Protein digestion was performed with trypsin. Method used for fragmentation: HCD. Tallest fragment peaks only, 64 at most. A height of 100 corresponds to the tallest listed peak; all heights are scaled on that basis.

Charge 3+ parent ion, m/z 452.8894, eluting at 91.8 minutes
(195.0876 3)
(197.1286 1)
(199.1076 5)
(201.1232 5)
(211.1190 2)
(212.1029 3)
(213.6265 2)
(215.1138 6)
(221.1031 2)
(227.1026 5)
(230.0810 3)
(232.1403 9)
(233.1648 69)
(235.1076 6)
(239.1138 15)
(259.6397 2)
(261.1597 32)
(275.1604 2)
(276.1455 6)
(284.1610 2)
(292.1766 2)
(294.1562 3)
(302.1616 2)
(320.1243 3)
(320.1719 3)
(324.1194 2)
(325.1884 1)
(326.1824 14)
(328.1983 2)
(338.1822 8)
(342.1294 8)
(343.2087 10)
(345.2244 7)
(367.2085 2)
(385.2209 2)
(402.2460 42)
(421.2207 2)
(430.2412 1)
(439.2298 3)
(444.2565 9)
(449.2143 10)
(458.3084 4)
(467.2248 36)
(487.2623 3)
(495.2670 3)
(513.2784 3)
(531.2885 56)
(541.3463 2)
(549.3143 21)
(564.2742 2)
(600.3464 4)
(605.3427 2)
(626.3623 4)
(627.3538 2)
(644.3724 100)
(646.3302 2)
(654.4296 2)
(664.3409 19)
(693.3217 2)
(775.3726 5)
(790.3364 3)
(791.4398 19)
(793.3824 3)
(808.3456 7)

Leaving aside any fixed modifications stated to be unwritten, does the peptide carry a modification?
No, nothing to report.

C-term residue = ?
Arginine [R].

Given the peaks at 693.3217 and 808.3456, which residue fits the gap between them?
The two peaks differ by 115.0239; this matches aspartate (D), residue mass 115.0269.

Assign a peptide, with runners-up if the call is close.
HTVEPEDFGLGR, firm, 99%

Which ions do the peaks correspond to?
402.2460	y4
467.2248	b4
549.3143	y5
664.3409	y6
239.1138	b2
449.2143	b4-H2O
232.1403	y2
338.1822	b3
342.1294	int. PED
345.2244	y3
808.3456	b7
215.1138	y2-NH3
775.3726	y7-H2O
790.3364	b7-H2O
320.1719	b3-H2O
793.3824	y7
439.2298	a4
320.1243	int. DFG
693.3217	b6
211.1190	a2
385.2209	y4-NH3
275.1604	y5^2
324.1194	int. PED-H2O
221.1031	b2-H2O
564.2742	b5
328.1983	y3-NH3
646.3302	y6-H2O